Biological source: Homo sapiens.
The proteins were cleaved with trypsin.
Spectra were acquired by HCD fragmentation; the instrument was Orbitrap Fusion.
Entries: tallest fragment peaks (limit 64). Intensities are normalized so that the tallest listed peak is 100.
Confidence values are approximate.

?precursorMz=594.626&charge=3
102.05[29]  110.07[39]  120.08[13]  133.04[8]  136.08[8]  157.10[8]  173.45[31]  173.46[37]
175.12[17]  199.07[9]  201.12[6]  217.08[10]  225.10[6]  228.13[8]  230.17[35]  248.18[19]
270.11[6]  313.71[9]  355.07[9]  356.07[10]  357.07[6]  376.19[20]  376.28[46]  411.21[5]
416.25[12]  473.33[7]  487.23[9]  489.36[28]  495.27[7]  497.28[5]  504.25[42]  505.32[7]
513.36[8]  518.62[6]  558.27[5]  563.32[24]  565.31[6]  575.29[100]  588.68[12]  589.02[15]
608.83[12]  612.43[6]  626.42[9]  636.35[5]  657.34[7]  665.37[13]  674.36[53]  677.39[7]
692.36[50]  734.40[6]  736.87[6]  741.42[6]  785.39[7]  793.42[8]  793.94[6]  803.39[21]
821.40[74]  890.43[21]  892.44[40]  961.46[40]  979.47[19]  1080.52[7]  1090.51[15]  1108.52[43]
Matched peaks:
175.12	y1
376.19	y3
504.25	y4
575.29	y5
674.36	y6
890.43	y8
961.46	y9
1090.51	y10
416.25	b1
563.32	b2
692.36	b3
821.40	b4
892.44	b5
979.47	b6
1108.52	b7
487.23	y4-NH3
558.27	y5-NH3
785.39	y7-H2O
1080.52	a7
199.07	internal-SE-H2O
217.08	internal-SE
102.05	Imm-E
120.08	Imm-F
230.17	intact tag
Sequence: [TMT6plex]-WFEEASEVAQSNR - 0.99
Calculated monoisotopic mass: 1780.8583 Da | Intensity explained: 59% | Cleavages seen: 11 of 12 | Protein: DDB1- and CUL4-associated factor 6 (DCAF6, Q58WW2) | Position in protein: 352-364 | Species: Homo sapiens | Residues whose order the peaks leave open: S11-N12